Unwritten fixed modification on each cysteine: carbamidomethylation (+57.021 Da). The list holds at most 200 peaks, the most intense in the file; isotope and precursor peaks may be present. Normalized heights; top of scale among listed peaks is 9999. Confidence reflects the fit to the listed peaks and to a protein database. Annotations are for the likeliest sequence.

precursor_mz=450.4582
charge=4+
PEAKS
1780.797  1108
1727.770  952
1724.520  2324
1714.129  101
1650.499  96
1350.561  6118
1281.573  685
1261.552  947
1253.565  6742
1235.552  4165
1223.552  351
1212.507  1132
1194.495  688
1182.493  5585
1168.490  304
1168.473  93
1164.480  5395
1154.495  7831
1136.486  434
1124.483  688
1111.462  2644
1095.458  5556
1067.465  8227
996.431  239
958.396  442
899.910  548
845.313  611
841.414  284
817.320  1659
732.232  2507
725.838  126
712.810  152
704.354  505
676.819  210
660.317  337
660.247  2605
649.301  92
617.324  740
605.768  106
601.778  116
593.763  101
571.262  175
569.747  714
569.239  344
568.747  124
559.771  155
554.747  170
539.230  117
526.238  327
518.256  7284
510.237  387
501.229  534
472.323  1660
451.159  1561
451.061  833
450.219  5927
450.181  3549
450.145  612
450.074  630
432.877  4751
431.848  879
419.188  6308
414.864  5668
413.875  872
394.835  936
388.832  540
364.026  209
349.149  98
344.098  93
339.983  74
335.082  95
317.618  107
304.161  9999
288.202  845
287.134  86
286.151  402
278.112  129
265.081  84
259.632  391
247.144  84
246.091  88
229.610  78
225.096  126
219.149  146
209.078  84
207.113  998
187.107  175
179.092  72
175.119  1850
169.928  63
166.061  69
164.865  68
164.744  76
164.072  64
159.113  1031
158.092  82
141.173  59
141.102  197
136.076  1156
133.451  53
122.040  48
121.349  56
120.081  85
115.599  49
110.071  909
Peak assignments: 175.119 [y1] | 304.161 [y2] | 419.188 [y3] | 518.256 [y4] | 259.632 [y4^2+] | 617.324 [y5] | 704.354 [y6] | 841.414 [y7] | 660.317 [y11^2+] | 725.838 [y12^2+] | 1727.770 [y14] | 349.149 [b3] | 732.232 [b6] | 845.313 [b7] | 958.396 [b8] | 1095.458 [b9] | 1182.493 [b10] | 158.092 [y1-17] | 286.151 [y2-18] | 287.134 [y2-17] | 501.229 [y4-17] | 601.778 [y10-18^2+] | 539.230 [b9-18^2+] | 1164.480 [b10-18] | 207.113 [a2] | 817.320 [a7] | 1067.465 [a9] | 1154.495 [a10] | 899.910 [p^2+] | 159.113 [internal SV-28] | 187.107 [internal SV] | 225.096 [internal HS] | 246.091 [internal NM] | 278.112 [internal YN] | 110.071 [imm(H)] | 136.076 [imm(Y)]
Proposed peptide: AYNMVDIIHSVVDER with a calcium ion in place of two protons (+37.947 Da); the site is not settled
Confidence: probable, 90%
Also possible: -
Source protein: Propionyl-CoA carboxylase beta chain, mitochondrial (PCCB, P05166)
Protein's organism: Homo sapiens
Measured neutral mass: 1797.804 Da

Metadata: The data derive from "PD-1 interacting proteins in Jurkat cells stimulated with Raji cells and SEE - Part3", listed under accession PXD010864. The sample derives from Homo sapiens. The sample: strain: Jurkat T cells with Raji B cells; material: cell lysate; extract: Strep-Tactin affinity purification of PD-1 complexes. Proteolysis: trypsin. Mass spectrometer used: Orbitrap Fusion Lumos. Note that fragments of known charge are reported as if singly charged.